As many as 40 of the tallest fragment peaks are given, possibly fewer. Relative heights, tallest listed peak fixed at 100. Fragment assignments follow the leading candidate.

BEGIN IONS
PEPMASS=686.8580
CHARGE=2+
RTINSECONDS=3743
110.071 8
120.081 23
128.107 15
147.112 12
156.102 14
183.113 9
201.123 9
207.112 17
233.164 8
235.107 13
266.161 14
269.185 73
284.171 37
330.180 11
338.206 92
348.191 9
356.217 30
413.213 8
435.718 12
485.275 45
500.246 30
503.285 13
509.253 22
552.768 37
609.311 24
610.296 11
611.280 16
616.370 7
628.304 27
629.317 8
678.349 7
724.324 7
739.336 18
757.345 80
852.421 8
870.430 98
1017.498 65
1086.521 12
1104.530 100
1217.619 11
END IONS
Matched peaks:
ion	m/z
y9	1104.530
y7	870.430
b3-H2O	338.206
y6	757.345
b2	269.185
y8	1017.498
b4-H2O	485.275
y2	284.171
y9 2+	552.768
b3	356.217
y4	500.246
y5	628.304
y10 2+	609.311
imm(F)	120.081
y8 2+	509.253
y6-H2O	739.336
int. SF-CO	207.112
y5-NH3	611.280
a1	128.107
y2-H2O	266.161
b1	156.102
b4	503.285
int. SF	235.107
y9-H2O	1086.521
y7 2+	435.718
y1	147.112
int. LSF-H2O	330.180
y10	1217.619
y5-H2O	610.296
int. LS-H2O	183.113
int. LS	201.123
int. LSF	348.191
imm(H)	110.071
y7-H2O	852.421
y3	413.213
b5	616.370
precursor-NH3 2+	678.349
Candidate peptides:
1) [+42.0106]-LLSFLEQSEHK	0.99
Calculated monoisotopic mass: 1371.7034 Da; Error: -1.4 ppm; Cleavages seen: 10 of 10; Protein match: BRCA1-A complex subunit RAP80 (UIMC1, Q96RL1); Protein positions: 625-635; Measured neutral mass: 1371.701 Da; Order not fixed by the main ion series: none

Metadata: Organism: Homo sapiens. The protease here was trypsin. Fragmentation type: HCD.